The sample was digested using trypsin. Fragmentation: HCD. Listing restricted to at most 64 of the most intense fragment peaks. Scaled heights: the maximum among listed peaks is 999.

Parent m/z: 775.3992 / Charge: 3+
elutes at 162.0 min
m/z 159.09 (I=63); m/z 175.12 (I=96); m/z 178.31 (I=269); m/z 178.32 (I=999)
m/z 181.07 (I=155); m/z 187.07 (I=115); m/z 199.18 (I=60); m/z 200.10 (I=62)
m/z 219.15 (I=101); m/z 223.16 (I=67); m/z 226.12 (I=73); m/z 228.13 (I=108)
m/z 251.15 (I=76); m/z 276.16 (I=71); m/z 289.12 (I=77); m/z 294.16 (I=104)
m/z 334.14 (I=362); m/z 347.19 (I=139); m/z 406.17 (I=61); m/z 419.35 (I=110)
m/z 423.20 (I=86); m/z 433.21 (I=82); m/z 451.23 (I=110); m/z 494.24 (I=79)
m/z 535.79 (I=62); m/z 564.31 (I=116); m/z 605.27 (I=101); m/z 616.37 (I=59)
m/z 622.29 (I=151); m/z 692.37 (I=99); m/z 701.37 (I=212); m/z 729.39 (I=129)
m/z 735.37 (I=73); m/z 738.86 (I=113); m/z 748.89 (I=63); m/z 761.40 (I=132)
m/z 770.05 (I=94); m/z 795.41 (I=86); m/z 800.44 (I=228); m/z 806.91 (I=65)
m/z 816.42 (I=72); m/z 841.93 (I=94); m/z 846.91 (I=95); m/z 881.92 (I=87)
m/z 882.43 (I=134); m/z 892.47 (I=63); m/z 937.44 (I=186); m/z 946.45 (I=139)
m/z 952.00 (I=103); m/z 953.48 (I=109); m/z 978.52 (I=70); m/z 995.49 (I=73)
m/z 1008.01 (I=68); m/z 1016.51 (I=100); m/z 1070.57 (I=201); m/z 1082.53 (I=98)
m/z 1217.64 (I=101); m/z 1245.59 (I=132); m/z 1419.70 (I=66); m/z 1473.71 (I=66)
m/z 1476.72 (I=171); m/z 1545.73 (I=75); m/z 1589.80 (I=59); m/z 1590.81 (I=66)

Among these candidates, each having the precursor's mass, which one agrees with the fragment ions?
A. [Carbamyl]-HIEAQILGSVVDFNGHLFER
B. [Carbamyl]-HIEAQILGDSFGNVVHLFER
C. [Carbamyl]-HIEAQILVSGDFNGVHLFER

B fits best.

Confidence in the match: highly likely
Fragment annotation:
m/z 175.12: y1
m/z 181.07: b1
m/z 226.12: y3^2
m/z 294.16: b2
m/z 406.17: SFGN internal
m/z 423.20: b3
m/z 451.23: y3
m/z 494.24: b4
m/z 535.79: y9^2
m/z 564.31: y4
m/z 605.27: b5-NH3
m/z 622.29: b5
m/z 701.37: y5
m/z 735.37: b6
m/z 738.86: y13^2
m/z 795.41: y14^2
m/z 800.44: y6
m/z 1070.57: y9
m/z 1217.64: y10
m/z 1419.70: y12
m/z 1476.72: y13
m/z 1589.80: y14
m/z 1590.81: y14 M+1